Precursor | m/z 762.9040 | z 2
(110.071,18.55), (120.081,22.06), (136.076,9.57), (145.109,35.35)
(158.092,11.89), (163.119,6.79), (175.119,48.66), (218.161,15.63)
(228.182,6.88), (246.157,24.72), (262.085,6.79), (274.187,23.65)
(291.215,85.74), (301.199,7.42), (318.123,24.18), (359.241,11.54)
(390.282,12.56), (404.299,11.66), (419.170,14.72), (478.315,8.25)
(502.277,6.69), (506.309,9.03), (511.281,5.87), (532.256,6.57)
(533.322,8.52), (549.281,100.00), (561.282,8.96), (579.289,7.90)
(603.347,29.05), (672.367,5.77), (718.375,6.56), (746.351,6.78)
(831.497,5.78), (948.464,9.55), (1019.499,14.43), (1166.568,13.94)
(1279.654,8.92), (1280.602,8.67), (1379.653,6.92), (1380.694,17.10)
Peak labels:
175.119 y1
145.109 tag ion
603.347 y5
246.157 b1
274.187 y2
120.081 imm. F
218.161 a1
1019.499 y9
1166.568 y10
158.092 y1-NH3
359.241 b2
948.464 y8
506.309 b3
1279.654 y11
478.315 a3
718.375 y6
Sequences that fit:
#1 [+144.1021]-TLFATEDSLEVR - 0.99
Mods: an iTRAQ 4-plex tag on the N-terminus
Error: -1.2 ppm
Share of listed intensity explained: 42%
Cleavages seen: 8 of 11
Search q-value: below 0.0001
Species: Mus musculus

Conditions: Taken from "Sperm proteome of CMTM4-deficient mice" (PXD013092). The sample analysed here came from Mus musculus. Conditions of this sample: material: sperm; itraq mix: Cmtm4 knockout and wild type. Protease for the digest: trypsin. These spectra were measured on Q Exactive.